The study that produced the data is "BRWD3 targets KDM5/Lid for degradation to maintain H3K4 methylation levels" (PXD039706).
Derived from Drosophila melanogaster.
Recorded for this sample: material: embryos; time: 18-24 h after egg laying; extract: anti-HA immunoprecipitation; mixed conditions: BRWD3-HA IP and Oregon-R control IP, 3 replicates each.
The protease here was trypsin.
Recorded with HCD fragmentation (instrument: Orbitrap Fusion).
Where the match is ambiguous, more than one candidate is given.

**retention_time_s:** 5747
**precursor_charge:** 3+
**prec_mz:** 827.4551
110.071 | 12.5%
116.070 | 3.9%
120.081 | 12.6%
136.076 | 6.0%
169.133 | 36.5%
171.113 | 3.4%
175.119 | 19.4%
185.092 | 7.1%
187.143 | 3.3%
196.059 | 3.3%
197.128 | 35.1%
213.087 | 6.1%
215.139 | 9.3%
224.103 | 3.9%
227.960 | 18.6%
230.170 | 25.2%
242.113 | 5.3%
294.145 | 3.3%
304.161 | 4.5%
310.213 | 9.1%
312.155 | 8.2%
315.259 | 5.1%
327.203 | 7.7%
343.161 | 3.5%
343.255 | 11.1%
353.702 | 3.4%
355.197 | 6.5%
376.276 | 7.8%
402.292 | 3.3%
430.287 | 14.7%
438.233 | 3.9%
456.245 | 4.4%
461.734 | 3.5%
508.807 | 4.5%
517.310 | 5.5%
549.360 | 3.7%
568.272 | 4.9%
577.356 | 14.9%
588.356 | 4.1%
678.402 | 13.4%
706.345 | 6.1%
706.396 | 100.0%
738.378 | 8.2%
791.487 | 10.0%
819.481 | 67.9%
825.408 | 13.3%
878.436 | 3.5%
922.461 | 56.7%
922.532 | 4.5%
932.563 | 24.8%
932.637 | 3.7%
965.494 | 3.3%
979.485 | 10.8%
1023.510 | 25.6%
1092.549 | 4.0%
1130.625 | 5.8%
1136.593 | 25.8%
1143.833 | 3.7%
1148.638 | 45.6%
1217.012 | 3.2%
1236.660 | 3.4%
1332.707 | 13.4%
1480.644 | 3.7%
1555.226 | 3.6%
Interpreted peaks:
ion	m/z
immonium F	120.081
immonium Y	136.076
internal PV-CO	169.133
internal GI	171.113
y1+	175.119
internal PS	185.092
internal LT-CO	187.143
internal PV	197.128
internal DP	213.087
internal LT	215.139
internal PSG-H2O	224.103
intact tag	230.170
internal PSG	242.113
y2+	304.161
internal PVI	310.213
internal DPV	312.155
a1+	315.259
internal TPSG	343.161
b1+	343.255
internal PSGI	355.197
a2+	402.292
b2+	430.287
internal PSGIT	456.245
y8++	461.734
a3+	549.360
y4+	568.272
b3+	577.356
a4+	678.402
b4+	706.396
y6+	738.378
a5+	791.487
b5+	819.481
y7+	825.408
y8+	922.461
b6+	932.563
y9+	1023.510
b8-H2O+	1130.625
y10+	1136.593
b8+	1148.638
y12+	1332.707
Call: (+229.16)-ISFEILTDPVITPSGITYER
Estimated probability: 99%
Other candidates: none found
Formula: C111[13C]4H183N24[15N]O35 | Calculated mass: 2479.3413 Da | Error: +0.9 ppm | Matched intensity: 84% | Source protein: E3 ubiquitin-protein ligase CHIP (STUB1, Q9XYW6) | Position in protein: 221-240 | Neutral mass: 2479.343 Da